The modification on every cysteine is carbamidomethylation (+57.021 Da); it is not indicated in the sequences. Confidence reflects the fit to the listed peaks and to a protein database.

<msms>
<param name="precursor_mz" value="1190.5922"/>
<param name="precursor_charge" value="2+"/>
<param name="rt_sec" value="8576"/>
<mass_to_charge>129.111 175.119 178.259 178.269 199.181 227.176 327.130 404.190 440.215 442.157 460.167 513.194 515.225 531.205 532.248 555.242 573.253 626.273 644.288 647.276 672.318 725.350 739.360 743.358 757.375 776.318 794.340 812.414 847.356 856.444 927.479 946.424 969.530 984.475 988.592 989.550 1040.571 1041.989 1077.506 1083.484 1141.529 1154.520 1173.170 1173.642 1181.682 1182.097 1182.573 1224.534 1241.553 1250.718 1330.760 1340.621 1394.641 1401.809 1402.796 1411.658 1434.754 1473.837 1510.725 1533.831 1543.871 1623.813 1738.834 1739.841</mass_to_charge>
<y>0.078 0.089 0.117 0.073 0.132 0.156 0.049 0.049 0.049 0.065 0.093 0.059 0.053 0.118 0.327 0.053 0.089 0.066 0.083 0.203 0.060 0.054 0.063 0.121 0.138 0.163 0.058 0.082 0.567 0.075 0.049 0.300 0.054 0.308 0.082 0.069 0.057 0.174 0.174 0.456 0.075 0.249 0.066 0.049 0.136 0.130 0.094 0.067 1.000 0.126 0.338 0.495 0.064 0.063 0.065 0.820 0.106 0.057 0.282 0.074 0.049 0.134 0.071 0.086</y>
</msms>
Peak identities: y3+ 404.19, y4+ 532.25, y5+ 647.28, y6+ 776.32, y7+ 847.36, y8+ 946.42, y9+ 1083.48, y10+ 1154.52, y11+ 1241.55, y12+ 1340.62, y13+ 1411.66, y14+ 1510.73, y15+ 1623.81, y15++ 812.41, y16+ 1738.83, y19++ 984.48, y20++ 1041.99, y21++ 1077.51, b2+ 227.18, b8+ 757.38, b10+ 969.53, b11+ 1040.57, b15+ 1434.75, b16+ 1533.83, y4-NH3+ 515.23, y11-NH3+ 1224.53, y13-NH3+ 1394.64, b8-H2O+ 739.36, a2+ 199.18, y16+ isotope 1739.84
Peptide matches: {"LLAN[Deamidated]GTADLVAVSAHVAEDQNRD": "confident"}
Modifications: deamidation on N4; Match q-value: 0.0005; Protein match: Hypothetical conserved protein (RHE_CH02912, Q2K656); Location: 105-127; Protein's organism: Rhizobium etli; Observed mass: 2379.170 Da

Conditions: Taxon: Rhizobium etli CFN 42. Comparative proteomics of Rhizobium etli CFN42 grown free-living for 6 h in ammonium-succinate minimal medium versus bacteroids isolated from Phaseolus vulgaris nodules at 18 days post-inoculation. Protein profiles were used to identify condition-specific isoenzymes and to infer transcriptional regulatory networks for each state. Experimental condition: strain: CFN42; material: free-living cells; setting: free-living culture; time: 6 h growth; medium: minimal medium with ammonium chloride and succinate. For digestion, trypsin was used. The instrument was LTQ, and the fragmentation method was HCD.